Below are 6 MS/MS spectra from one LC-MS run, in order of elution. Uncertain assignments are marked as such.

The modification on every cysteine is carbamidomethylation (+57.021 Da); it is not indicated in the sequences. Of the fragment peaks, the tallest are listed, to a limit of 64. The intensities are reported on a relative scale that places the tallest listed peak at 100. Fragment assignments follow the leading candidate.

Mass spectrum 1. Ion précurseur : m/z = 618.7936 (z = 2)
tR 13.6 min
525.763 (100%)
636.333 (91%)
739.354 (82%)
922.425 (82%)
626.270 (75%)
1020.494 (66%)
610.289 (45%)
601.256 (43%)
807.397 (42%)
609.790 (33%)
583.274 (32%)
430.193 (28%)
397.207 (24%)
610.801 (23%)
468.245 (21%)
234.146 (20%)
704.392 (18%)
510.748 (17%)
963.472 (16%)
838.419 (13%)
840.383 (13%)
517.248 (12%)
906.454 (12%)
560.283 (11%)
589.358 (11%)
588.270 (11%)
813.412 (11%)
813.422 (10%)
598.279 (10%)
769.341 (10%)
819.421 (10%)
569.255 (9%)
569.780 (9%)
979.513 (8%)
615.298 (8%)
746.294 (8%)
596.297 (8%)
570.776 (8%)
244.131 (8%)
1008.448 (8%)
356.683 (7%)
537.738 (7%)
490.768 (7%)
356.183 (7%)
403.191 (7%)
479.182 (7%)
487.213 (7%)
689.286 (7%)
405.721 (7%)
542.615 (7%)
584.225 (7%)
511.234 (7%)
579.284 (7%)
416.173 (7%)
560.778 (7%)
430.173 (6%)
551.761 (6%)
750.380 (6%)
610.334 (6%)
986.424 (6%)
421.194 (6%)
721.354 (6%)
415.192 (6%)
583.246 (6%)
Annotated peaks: nothing assigned
Shortlist: unknown
Neutral mass: 1235.573 Da

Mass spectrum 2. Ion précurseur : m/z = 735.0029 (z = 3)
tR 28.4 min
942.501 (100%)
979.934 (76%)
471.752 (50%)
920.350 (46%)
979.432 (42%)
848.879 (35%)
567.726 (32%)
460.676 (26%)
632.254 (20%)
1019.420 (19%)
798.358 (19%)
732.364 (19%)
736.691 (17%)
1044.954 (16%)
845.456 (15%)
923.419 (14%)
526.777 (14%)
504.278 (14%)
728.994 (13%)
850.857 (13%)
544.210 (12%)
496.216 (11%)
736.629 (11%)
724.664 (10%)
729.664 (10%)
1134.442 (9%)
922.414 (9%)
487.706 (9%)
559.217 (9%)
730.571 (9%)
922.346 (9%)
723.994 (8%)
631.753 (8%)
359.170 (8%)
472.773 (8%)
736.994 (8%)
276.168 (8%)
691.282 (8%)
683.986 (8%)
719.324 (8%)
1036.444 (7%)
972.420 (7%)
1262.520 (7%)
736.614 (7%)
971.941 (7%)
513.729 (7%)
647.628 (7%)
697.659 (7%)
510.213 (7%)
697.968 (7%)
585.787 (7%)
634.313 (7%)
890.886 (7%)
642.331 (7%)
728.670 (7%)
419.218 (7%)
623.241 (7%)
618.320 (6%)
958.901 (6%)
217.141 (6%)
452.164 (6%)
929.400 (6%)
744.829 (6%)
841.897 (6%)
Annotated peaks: nothing assigned
Shortlist: unidentified
Neutral mass: 2201.987 Da
Seems to contain ions of: DYHQFDNVDQPINNPYPK (3+), giving y4 = 504.278; b5 = 691.282; y6 = 732.364; y7 = 845.456; b7 = 920.350; y8 = 942.501; b8 = 1019.420; b9 = 1134.442

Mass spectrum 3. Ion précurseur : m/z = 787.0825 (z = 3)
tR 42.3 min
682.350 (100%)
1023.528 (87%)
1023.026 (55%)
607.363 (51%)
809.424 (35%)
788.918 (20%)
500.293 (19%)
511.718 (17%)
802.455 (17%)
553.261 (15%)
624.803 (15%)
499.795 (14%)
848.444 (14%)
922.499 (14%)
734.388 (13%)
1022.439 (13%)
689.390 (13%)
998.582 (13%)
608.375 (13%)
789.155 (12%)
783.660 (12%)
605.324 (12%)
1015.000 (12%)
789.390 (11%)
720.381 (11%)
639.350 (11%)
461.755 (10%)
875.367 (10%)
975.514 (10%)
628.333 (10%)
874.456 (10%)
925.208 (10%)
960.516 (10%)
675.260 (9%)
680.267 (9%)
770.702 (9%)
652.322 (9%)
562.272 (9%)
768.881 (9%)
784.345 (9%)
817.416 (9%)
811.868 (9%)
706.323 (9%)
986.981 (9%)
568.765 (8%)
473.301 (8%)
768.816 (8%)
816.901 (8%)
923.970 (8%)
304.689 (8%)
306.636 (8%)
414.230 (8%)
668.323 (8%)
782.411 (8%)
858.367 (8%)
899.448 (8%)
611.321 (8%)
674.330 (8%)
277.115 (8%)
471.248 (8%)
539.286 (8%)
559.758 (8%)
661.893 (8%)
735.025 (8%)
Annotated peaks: nothing assigned
Shortlist: not identified
Neutral mass: 2358.226 Da

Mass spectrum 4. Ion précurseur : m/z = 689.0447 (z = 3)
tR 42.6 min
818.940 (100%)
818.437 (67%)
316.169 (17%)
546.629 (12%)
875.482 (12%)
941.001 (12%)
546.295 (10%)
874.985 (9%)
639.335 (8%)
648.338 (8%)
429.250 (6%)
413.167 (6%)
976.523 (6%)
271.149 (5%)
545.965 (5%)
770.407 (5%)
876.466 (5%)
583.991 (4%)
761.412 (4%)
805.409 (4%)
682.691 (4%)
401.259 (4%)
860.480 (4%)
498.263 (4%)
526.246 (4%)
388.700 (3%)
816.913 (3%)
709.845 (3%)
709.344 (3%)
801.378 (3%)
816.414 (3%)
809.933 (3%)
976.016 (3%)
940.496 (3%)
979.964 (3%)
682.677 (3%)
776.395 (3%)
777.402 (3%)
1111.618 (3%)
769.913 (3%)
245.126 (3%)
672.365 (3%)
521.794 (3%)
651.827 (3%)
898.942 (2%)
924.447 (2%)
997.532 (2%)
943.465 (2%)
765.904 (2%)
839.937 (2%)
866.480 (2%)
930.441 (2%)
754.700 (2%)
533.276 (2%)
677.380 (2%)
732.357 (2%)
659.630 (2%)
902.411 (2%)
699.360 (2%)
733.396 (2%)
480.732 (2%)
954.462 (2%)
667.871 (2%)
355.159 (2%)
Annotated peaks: nothing assigned
Shortlist: unassigned
Neutral mass: 2064.112 Da

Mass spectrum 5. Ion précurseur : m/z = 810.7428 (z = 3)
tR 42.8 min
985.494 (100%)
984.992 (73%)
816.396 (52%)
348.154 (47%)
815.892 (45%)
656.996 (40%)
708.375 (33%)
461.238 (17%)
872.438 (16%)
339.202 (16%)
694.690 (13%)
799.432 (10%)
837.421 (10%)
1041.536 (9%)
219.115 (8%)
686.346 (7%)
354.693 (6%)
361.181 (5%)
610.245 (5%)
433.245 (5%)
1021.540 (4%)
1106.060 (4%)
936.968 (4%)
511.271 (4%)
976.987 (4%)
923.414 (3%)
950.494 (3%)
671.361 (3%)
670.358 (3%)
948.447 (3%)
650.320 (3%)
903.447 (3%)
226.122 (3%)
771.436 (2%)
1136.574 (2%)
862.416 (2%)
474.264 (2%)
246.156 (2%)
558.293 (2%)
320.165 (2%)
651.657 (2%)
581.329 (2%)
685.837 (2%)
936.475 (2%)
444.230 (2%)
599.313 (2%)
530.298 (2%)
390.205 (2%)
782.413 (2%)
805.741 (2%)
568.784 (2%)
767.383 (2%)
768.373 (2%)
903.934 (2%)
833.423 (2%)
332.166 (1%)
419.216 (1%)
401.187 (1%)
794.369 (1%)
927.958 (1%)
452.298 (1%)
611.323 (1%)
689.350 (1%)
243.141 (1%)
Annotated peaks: y2 = 246.156; y3 = 361.181; y4 = 474.264; y5 = 611.323; y6 = 708.375; y6^2 = 354.693; y7 = 837.421; y7^2 = 419.216; y8 = 950.494; y9 = 1021.540; y9^2 = 511.271; y10 = 1136.574; y10^2 = 568.784; y11^2 = 650.320; y12^2 = 685.837; y13^2 = 767.383; y14^2 = 815.892; y15^2 = 872.438; y16^2 = 936.475; y17^2 = 984.992; y18^2 = 1041.536; y18^3 = 694.690; y19^2 = 1106.060; b2 = 219.115; b3 = 348.154; b4 = 461.238; b5 = 558.293; b6 = 686.346; b7 = 799.432; y16-17^2 = 927.958; b7-17 = 782.413; a3 = 320.165; a4 = 433.245; a5 = 530.298; a7 = 771.436; internal LPQ = 339.202; internal PYAYD = 610.245; internal PQLPYA = 670.358; internal PQLPYA+i = 671.361; y14^2+i = 816.396; y17^2+i = 985.494
Shortlist:
1. AFELPQLPYAYDALEPHIDAR selected as M+1: high, 90%
PTMs: none
Neutral mass: 2429.207 Da (M+1 peak)

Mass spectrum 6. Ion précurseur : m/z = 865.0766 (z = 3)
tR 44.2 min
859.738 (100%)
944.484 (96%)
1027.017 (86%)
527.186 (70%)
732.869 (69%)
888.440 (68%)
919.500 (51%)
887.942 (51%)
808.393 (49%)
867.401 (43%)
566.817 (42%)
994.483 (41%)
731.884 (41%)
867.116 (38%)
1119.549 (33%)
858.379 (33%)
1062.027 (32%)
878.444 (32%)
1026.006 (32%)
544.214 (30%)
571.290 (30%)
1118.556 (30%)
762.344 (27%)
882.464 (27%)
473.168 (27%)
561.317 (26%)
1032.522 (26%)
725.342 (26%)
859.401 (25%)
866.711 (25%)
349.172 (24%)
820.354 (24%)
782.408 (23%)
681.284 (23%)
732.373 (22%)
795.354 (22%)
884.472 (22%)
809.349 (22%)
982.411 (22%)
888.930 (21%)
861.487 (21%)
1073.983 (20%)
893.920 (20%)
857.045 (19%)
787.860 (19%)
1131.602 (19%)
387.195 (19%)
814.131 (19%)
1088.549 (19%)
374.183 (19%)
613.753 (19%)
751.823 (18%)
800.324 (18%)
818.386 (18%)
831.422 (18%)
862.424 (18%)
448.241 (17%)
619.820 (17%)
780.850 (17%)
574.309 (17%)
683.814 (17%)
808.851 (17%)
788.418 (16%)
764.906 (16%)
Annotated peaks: nothing assigned
Shortlist: no peptide assigned
Neutral mass: 2592.208 Da

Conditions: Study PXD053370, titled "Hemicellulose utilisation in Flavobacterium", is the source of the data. Biological source: Flavobacterium sp. F52. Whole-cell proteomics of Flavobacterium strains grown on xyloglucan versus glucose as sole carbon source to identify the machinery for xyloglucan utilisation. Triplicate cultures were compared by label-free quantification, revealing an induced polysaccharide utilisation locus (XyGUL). The sample: strain: DSM2064 (UW101); material: whole cells; medium: minimal A medium with glucose. Enzyme used for proteolysis: trypsin. The instrument was Orbitrap Fusion.